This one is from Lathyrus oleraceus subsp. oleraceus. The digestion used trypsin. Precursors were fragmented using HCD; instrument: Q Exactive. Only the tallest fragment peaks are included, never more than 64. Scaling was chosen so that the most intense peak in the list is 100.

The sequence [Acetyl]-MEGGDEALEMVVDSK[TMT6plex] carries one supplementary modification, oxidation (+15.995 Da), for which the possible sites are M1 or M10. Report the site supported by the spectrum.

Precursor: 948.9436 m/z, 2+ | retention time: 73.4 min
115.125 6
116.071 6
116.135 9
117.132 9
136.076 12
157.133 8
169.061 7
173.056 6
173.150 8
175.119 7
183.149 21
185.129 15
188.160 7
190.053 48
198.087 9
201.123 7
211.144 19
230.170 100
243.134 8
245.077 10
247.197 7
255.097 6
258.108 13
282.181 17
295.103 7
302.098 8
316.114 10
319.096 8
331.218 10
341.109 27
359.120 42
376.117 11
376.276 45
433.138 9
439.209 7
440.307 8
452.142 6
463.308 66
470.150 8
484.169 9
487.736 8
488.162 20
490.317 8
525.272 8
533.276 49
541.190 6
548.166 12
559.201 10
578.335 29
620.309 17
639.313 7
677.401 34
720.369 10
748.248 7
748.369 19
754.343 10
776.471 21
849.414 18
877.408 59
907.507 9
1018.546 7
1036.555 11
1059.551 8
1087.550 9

Ion evidence (b1 at 190.053, b3 at 376.117 and b5 at 548.166) fits M1, not M10. The peptide is [Acetyl]-M[Oxidation]EGGDEALEMVVDSK[TMT6plex]; the site is M1.

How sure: high, 99%
Peak annotations: 190.053 -> b1, 230.170 -> cleaved tag, 255.097 -> b2-CH4SO, 302.098 -> internal GDE, 316.114 -> internal DEA, 319.096 -> b2, 359.120 -> internal EGGD, 376.117 -> b3, 376.276 -> y1, 433.138 -> b4, 463.308 -> y2, 484.169 -> b5-CH4SO, 548.166 -> b5, 578.335 -> y3, 677.401 -> y4, 748.248 -> b7, 776.471 -> y5, 907.507 -> y6, 1018.546 -> y7-H2O, 1036.555 -> y7